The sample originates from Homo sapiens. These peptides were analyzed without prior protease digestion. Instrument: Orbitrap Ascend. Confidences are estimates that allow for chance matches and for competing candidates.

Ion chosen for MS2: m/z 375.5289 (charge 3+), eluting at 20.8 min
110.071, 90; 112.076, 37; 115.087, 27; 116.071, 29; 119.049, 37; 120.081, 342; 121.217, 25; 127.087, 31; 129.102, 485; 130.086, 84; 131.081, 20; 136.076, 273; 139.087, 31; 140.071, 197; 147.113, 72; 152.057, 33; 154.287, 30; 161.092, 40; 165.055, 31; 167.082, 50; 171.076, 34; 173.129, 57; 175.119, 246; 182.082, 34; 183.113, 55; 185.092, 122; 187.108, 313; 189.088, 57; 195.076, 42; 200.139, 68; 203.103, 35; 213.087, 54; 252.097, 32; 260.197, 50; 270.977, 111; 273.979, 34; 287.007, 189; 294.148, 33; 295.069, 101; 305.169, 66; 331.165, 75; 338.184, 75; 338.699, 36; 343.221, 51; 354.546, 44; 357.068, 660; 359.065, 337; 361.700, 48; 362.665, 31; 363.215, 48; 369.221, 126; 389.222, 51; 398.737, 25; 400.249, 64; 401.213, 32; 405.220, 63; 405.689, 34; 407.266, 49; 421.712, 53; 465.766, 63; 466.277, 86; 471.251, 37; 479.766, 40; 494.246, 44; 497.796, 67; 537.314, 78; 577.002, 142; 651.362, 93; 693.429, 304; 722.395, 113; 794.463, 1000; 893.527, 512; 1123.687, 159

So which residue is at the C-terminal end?
Arginine, written R.

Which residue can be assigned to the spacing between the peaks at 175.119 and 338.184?
Peak-to-peak difference 163.065; matches tyrosine (Y), residue mass 163.063.

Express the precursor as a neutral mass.
1123.565 Da, obtained as 3 × (m/z − 1.00728).

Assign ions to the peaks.
175.119  y1 +R
338.184  y2 +Y
466.277  y3 +K
537.314  y4 +A
651.362  y5 +N
722.395  y6 +A
361.700  y6(2+)
405.220  y7(2+) +S
187.108  a2
136.076  Y immonium

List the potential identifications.
DVTSANAKYR (0.99)

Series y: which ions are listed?
y1, y2, y3, y4, y5, y6 and y7.